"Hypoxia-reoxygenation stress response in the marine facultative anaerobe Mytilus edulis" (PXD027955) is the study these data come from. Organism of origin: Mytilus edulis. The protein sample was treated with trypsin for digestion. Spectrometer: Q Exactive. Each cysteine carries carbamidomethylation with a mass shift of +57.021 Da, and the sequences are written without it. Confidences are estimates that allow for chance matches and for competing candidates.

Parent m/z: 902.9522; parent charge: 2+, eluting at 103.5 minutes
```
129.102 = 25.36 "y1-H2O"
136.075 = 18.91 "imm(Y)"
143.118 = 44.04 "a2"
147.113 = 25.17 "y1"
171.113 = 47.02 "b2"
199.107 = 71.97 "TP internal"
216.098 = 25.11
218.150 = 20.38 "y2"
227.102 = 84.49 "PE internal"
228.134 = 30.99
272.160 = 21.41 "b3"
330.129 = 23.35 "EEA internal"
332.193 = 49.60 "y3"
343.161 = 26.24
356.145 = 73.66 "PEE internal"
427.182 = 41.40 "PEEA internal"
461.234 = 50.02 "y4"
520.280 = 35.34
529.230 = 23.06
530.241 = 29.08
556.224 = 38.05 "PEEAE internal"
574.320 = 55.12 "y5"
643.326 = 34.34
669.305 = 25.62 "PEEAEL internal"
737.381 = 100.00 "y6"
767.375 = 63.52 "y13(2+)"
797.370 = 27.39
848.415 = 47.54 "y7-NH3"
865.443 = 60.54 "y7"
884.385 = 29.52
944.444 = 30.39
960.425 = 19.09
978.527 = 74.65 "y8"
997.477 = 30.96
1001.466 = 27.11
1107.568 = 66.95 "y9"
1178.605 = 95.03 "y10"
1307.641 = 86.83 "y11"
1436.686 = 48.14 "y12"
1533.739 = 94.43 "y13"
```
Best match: GLTPEEAELQYLENAK, 0.99
Bond coverage: 14 of 15
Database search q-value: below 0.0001
Source protein: Protein 4.1 homolog,Cytoskeletal protein 4.1,Band 4.1-like protein 1,Band 4.1-like protein 2,Protein 4.1,Band 4.1-like protein 3 (MEDL_32026, A0A8S3SC82)
Position in protein: 388-403